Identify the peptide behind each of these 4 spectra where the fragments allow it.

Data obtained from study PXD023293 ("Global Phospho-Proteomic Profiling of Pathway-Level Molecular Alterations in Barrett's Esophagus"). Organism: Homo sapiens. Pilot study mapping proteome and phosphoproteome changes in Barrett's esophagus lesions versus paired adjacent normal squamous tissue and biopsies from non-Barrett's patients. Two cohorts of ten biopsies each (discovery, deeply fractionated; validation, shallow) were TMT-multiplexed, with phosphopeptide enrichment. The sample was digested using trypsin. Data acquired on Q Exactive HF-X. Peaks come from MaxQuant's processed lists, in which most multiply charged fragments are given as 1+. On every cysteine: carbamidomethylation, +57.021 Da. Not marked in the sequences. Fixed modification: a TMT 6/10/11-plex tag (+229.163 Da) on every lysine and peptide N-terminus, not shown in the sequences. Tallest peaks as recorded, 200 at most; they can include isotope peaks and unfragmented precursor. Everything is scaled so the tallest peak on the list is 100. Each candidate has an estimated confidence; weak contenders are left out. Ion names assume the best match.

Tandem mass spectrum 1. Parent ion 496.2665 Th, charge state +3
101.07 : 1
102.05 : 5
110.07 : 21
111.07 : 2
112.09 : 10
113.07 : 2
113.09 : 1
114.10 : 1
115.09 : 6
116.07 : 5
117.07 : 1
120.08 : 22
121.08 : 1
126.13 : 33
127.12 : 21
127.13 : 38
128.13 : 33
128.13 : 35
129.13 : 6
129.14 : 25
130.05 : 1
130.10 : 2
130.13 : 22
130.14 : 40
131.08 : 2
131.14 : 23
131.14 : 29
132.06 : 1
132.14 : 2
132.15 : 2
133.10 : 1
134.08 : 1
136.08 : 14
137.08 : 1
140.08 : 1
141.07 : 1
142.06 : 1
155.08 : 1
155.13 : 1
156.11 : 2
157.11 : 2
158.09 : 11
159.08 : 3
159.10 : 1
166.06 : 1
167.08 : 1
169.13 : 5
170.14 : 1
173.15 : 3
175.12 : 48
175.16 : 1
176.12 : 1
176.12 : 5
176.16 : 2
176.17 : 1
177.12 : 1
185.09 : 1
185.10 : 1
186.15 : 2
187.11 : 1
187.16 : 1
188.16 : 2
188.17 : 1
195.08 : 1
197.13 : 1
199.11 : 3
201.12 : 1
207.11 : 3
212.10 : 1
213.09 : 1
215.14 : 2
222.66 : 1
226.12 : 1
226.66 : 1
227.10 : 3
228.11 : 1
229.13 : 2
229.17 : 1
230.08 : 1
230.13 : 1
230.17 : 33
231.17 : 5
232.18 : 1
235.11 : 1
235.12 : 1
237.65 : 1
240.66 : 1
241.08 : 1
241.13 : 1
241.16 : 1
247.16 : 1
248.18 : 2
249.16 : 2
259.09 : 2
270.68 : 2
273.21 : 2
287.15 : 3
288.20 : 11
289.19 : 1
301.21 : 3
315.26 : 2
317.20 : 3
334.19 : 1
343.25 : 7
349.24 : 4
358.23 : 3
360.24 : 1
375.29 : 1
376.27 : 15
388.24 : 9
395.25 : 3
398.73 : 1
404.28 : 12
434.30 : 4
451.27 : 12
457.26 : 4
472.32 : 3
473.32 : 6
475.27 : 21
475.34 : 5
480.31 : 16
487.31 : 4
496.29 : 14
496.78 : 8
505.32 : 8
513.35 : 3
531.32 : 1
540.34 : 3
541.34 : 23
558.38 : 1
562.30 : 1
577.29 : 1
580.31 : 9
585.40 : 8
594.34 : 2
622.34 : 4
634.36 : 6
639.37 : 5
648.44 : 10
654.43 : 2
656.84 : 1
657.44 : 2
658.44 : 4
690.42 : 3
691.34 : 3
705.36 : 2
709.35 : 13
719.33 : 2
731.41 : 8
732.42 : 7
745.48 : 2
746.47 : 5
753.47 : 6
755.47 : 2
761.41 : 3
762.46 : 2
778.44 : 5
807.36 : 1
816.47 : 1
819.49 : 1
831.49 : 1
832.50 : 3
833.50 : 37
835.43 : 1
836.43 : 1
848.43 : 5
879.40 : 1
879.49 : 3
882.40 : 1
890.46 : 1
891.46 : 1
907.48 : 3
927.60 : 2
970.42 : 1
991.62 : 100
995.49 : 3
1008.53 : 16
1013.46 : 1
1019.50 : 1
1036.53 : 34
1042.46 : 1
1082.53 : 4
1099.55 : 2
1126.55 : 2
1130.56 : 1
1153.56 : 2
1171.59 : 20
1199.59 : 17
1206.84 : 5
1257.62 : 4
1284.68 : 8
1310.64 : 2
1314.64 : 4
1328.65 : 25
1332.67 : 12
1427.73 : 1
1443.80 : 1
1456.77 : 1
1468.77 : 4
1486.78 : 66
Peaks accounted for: y1 at 175.12, y2 at 288.20, y3 at 451.27, y4 at 580.31, y5 at 709.35, y8 at 1099.55, b1 at 317.20, b2 at 388.24, b3 at 475.27, b4 at 622.34, b5 at 778.44, b6 at 907.48, b7 at 1036.53, b8 at 1199.59, b9++ at 656.84, y1-H2O at 157.11, y1-NH3 at 158.09, y4-H2O at 562.30, y5-H2O at 691.34, y6-NH3 at 848.43, y7-NH3 at 995.49, y8-NH3 at 1082.53, y9-NH3 at 1153.56, y9-NH3++ at 577.29, b3-H2O at 457.26, b5-NH3 at 761.41, b6-NH3 at 890.46, b7-NH3 at 1019.50, a2 at 360.24, a4 at 594.34, a6 at 879.49, a7 at 1008.53, a8 at 1171.59, prec at 1486.78, imm. E at 102.05, imm. R-NH3 at 112.09, imm. F at 120.08, imm. Y at 136.08, cleaved tag at 230.17, reporter at 126.13, reporter at 127.12, reporter at 127.13, reporter at 128.13, reporter at 128.13, reporter at 129.13, reporter at 129.14, reporter at 130.13, reporter at 130.14, reporter at 131.14, reporter at 131.14, imm. R-NH3 isotope at 113.09, imm. F isotope at 121.08, reporter isotope at 132.14, reporter isotope at 132.15, imm. Y isotope at 137.08, y1-NH3 isotope at 159.10, y1 isotope at 176.12, y1 2nd isotope at 177.12, cleaved tag isotope at 231.17, cleaved tag 2nd isotope at 232.18
Top hit: SASFREEYIR, 99%
Mods: only the fixed ones | Precursor error: -0.1 ppm | Organism: Homo sapiens

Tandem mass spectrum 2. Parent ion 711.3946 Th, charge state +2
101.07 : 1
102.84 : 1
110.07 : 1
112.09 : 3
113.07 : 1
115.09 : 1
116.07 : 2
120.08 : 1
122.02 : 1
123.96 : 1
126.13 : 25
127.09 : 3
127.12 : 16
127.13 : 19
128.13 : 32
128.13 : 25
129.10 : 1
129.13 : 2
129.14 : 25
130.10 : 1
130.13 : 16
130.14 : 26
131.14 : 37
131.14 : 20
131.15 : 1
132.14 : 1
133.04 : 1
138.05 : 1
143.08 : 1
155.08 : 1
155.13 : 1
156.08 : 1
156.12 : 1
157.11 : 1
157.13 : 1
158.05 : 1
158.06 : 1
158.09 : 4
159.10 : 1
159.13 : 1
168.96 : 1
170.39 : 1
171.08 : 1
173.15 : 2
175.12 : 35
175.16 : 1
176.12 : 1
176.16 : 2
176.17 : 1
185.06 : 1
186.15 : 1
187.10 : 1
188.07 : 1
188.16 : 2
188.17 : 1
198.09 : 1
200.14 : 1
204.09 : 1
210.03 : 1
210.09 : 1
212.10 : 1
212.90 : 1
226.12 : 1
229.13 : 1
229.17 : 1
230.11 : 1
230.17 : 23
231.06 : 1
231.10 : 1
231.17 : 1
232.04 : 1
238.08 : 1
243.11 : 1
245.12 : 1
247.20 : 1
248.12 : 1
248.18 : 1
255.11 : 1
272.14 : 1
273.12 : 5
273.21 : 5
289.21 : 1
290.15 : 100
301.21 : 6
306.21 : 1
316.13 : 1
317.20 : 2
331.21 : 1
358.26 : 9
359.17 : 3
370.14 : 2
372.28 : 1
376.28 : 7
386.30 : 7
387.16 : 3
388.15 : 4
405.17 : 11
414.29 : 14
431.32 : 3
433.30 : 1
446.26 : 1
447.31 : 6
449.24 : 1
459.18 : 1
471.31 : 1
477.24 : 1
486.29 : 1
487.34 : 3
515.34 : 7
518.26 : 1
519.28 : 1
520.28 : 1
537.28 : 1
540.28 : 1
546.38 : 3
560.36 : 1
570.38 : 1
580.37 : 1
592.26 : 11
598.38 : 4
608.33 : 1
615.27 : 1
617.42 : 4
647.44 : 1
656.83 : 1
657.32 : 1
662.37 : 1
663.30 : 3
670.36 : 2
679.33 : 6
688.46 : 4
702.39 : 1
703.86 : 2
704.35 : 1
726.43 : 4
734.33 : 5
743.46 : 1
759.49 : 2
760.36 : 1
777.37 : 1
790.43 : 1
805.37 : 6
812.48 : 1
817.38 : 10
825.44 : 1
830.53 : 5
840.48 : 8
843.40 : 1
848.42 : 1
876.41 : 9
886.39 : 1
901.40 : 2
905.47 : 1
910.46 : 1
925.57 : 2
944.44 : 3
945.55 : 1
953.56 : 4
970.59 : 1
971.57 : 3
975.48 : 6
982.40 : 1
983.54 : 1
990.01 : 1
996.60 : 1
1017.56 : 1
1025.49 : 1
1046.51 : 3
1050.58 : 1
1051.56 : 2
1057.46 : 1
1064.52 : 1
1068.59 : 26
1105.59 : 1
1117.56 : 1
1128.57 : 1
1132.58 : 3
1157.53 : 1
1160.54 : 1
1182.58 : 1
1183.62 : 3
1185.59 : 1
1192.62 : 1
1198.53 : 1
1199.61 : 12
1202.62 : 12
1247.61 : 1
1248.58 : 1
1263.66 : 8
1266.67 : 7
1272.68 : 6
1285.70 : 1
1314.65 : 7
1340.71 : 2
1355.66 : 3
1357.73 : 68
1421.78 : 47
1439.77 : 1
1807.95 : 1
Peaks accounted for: y1 at 376.28, y2 at 447.31, y3 at 546.38, y4 at 617.42, y5 at 688.46, y6 at 759.49, y7 at 830.53, y8 at 945.55, y9 at 1105.59, b1 at 317.20, b2 at 477.24, b3 at 592.26, b4 at 663.30, b5 at 734.33, b6 at 805.37, b7 at 876.41, b8 at 975.48, b9 at 1046.51, y1-H2O at 358.26, a1 at 289.21, a2 at 449.24, a6 at 777.37, a7 at 848.42, prec-H2O++ at 702.39, prec at 1421.78, imm. C(cam) at 133.04, cleaved tag at 230.17, reporter at 126.13, reporter at 127.12, reporter at 127.13, reporter at 128.13, reporter at 128.13, reporter at 129.13, reporter at 129.14, reporter at 130.13, reporter at 130.14, reporter at 131.14, reporter at 131.14, reporter at 131.15, reporter isotope at 132.14, cleaved tag isotope at 231.17
Top hit: SCDAAAAVAK, 90%
Mods: only the fixed ones | Precursor error: -0.2 ppm | Organism: Homo sapiens

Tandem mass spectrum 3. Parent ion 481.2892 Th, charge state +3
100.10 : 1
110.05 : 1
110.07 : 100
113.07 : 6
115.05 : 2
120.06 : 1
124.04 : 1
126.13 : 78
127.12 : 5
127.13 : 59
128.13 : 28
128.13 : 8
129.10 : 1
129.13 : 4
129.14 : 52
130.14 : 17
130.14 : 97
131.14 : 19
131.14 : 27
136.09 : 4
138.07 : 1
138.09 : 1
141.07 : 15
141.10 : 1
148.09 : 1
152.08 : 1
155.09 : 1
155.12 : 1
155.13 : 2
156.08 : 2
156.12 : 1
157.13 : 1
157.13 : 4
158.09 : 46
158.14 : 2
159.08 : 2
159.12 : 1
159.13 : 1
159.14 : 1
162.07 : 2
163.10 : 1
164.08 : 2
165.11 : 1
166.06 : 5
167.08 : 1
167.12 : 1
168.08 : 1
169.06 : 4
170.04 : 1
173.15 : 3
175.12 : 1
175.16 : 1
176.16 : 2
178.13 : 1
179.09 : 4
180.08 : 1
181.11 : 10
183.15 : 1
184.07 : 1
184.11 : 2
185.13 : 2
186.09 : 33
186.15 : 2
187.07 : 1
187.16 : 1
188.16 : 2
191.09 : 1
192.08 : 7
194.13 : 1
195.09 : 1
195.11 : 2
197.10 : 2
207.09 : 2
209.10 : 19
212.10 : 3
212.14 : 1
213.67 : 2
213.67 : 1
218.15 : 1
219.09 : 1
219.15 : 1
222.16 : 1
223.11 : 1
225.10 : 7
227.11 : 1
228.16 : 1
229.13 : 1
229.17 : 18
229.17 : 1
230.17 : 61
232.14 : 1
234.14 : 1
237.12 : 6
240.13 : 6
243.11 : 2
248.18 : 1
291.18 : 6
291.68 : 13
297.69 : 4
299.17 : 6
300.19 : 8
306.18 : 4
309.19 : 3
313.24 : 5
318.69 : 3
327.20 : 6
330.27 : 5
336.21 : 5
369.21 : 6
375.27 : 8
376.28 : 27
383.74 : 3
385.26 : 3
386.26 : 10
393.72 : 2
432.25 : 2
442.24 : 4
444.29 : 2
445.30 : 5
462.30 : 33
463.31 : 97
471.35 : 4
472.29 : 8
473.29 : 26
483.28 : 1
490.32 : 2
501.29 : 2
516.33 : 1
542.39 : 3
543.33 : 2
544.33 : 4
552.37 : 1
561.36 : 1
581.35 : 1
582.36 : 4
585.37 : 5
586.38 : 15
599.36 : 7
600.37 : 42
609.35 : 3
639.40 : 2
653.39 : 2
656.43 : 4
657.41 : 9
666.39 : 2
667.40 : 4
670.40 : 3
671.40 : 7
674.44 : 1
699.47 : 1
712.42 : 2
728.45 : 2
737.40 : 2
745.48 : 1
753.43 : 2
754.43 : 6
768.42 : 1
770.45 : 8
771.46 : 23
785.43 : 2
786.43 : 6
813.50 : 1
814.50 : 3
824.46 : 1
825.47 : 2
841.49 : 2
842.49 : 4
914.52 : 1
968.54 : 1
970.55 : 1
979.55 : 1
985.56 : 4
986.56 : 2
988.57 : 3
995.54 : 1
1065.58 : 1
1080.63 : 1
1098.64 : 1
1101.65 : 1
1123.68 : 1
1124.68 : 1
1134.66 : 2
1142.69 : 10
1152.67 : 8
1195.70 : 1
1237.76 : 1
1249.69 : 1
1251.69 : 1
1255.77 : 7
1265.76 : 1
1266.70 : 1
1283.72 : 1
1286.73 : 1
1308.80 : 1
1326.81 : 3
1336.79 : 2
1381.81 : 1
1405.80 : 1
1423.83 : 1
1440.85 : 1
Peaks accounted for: y1 at 376.28, y2 at 463.31, y3 at 600.37, y4 at 671.40, y4++ at 336.21, b5 at 771.46, b6 at 842.49, b7 at 979.55, y2-H2O at 445.30, y3-H2O at 582.36, y3-H2O++ at 291.68, y4-H2O at 653.39, y4-H2O++ at 327.20, b3-H2O at 581.35, b5-NH3 at 754.43, b6-NH3 at 825.47, a6 at 814.50, imm. H at 110.07, cleaved tag at 230.17, reporter at 126.13, reporter at 127.12, reporter at 127.13, reporter at 128.13, reporter at 128.13, reporter at 129.13, reporter at 129.14, reporter at 130.14, reporter at 130.14, reporter at 131.14, reporter at 131.14
Top hit: QLQATAHSK, 55%; else QLQATASHK, 15%
These differ by one swap of neighbours.

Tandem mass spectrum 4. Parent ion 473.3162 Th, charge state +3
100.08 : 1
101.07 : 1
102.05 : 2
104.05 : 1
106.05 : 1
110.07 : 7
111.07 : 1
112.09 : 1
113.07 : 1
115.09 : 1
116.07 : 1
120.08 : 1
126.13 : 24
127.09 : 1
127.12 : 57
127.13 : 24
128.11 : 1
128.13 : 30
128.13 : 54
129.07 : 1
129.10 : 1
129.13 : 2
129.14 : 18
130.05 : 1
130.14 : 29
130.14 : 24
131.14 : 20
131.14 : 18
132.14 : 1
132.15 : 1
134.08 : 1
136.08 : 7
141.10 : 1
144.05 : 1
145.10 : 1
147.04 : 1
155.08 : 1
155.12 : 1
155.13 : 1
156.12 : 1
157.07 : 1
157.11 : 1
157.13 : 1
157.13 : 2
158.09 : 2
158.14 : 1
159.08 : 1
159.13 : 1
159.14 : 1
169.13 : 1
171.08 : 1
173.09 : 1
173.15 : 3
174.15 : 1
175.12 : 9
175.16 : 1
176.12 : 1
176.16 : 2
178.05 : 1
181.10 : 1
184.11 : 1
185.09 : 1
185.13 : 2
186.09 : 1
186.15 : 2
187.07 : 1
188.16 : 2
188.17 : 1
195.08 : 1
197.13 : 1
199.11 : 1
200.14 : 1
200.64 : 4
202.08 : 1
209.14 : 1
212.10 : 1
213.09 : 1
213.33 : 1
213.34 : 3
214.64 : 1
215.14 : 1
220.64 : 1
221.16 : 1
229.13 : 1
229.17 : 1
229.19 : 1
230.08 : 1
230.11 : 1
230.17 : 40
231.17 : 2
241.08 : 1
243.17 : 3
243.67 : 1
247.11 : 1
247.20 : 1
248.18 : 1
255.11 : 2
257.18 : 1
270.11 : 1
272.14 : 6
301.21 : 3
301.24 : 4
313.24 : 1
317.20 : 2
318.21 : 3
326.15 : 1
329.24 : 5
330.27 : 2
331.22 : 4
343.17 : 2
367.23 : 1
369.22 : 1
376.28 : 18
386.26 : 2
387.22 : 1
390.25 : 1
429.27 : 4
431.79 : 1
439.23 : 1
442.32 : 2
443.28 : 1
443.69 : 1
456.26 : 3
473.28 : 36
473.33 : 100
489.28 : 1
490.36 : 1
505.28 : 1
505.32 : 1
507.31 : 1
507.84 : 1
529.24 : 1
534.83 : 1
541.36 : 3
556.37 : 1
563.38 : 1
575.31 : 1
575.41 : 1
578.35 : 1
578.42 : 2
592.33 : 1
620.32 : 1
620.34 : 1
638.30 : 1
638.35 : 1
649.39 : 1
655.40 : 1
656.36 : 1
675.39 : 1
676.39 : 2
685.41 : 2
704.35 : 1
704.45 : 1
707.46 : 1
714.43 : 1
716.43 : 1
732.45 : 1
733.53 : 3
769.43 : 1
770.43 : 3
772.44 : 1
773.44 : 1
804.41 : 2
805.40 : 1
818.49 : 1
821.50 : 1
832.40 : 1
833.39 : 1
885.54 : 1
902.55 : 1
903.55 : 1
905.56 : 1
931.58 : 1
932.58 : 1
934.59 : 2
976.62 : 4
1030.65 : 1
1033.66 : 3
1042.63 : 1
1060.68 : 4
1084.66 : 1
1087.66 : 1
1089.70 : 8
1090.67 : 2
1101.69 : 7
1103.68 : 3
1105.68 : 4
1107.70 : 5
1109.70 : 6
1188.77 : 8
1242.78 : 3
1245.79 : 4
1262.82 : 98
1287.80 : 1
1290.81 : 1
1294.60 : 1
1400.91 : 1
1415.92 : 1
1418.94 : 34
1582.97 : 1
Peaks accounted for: y1 at 376.28, y2 at 733.53, y3++ at 431.79, y6 at 1089.70, b1 at 329.24, b2 at 386.26, b4 at 556.37, b5 at 685.41, y5-H2O++ at 507.84, a1 at 301.24, imm. E at 102.05, cleaved tag at 230.17, reporter at 126.13, reporter at 127.12, reporter at 127.13, reporter at 128.13, reporter at 128.13, reporter at 129.13, reporter at 129.14, reporter at 130.14, reporter at 130.14, reporter at 131.14, reporter at 131.14, reporter isotope at 132.14, reporter isotope at 132.15, cleaved tag isotope at 231.17
Top hit: VGIGEKK, 45%; else VGLGEKK, 45%
These differ only by I and L, which have the same mass.